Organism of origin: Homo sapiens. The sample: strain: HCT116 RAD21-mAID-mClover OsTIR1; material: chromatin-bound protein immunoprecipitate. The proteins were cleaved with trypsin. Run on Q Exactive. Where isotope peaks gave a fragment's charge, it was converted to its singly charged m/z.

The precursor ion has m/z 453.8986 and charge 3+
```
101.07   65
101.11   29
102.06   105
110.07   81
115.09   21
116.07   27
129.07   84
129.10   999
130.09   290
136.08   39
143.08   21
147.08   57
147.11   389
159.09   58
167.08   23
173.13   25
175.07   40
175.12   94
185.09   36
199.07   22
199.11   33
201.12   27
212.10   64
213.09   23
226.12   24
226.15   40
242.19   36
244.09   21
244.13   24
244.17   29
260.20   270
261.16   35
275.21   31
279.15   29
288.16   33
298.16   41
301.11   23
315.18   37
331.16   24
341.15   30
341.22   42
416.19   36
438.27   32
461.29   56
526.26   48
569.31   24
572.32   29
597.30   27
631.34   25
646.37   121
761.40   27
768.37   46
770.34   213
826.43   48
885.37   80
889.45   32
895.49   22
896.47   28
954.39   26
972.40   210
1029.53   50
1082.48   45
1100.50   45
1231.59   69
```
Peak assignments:
y1 147.11
y2 260.20
y9 1029.53
y11 1231.59
b3 331.16
b10 1100.50
y1-H2O 129.10
y1-NH3 130.09
y2-H2O 242.19
b2-NH3 199.11
b10-H2O 1082.48
a1 101.11
internal-PNE 341.15
internal-SN(+0.98)GR 416.19
immonium E 102.06
Top hit: KSN(+0.98)GRPNETDIK
ID confidence: uncertain, 45%
Competing matches: none
Neutral mass: 1358.674 Da